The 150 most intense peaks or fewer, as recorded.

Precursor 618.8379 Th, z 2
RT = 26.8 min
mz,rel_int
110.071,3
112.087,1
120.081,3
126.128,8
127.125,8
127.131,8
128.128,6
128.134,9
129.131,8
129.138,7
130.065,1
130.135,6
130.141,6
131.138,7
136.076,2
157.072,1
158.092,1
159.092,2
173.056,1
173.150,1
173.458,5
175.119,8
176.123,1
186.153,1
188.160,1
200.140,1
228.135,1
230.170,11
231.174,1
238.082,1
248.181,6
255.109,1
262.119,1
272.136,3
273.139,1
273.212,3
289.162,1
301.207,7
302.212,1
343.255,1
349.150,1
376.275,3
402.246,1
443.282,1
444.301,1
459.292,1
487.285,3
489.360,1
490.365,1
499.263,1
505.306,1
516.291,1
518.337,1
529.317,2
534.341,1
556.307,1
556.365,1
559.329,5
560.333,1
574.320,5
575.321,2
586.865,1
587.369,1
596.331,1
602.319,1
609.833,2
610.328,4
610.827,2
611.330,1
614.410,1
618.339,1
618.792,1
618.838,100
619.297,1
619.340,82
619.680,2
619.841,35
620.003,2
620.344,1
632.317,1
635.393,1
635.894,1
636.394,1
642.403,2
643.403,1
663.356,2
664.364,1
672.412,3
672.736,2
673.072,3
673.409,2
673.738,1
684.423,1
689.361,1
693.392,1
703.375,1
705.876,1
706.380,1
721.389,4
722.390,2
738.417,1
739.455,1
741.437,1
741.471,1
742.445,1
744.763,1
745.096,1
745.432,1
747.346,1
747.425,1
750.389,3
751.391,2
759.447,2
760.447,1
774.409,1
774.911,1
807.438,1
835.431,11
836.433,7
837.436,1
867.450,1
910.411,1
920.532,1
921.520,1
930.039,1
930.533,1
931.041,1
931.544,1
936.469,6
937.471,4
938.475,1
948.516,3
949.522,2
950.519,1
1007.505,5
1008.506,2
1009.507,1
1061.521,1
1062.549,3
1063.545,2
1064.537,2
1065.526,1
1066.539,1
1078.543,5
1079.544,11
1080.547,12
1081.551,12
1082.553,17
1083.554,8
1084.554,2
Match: (+229.16)-AWSFNINR, probability 0.99
Elemental formula: C54[13C]4H86N15[15N]O14 | Calculated mass: 1235.6614 Da | Mass error: -0.1 ppm | Explained intensity: 71% | Stretches of unproven order: none
Peak identities:
618.838,precursor(2+)
619.340,precursor(2+) isotope
619.841,precursor(2+) 2nd isotope
835.431,b5
230.170,tag ion
128.134,reporter
127.131,reporter
175.119,y1
127.125,reporter
129.131,reporter
126.128,reporter
129.138,reporter
131.138,reporter
301.207,b1
836.433,b5 isotope
128.128,reporter
936.469,y7
130.135,reporter
130.141,reporter
574.320,b3
721.389,b4
610.328,precursor-NH3(2+)
937.471,y7 isotope
750.389,y6
273.212,a1
120.081,imm F
272.136,y2-NH3
1062.549,b7
948.516,b6
487.285,b2
610.827,precursor-NH3(2+) isotope
1063.545,b7 isotope
159.092,imm W
722.390,b4 isotope
949.522,b6 isotope
609.833,precursor-H2O(2+)
751.391,y6 isotope
575.321,b3 isotope
663.356,y5
938.475,y7 2nd isotope
693.392,a4
837.436,b5 2nd isotope
807.438,a5
620.344,precursor(2+) 3rd isotope
289.162,y2
112.087,imm R-NH3
459.292,a2
231.174,tag ion isotope
158.092,y1-NH3
611.330,precursor-NH3(2+) 2nd isotope
556.307,b3-H2O
950.519,b6 2nd isotope
516.291,y4
664.364,y5 isotope
302.212,b1 isotope
703.375,b4-H2O
176.123,y1 isotope
499.263,y4-NH3
349.150,SFN internal
402.246,y3
273.139,y2-NH3 isotope

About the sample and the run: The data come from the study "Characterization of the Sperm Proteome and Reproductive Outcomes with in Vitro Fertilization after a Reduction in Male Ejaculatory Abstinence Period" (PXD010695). Sample source (organism): Homo sapiens. Sample details: material: sperm from semen; clinical group: normal. The protease used was trypsin. Setup: Orbitrap Fusion, HCD.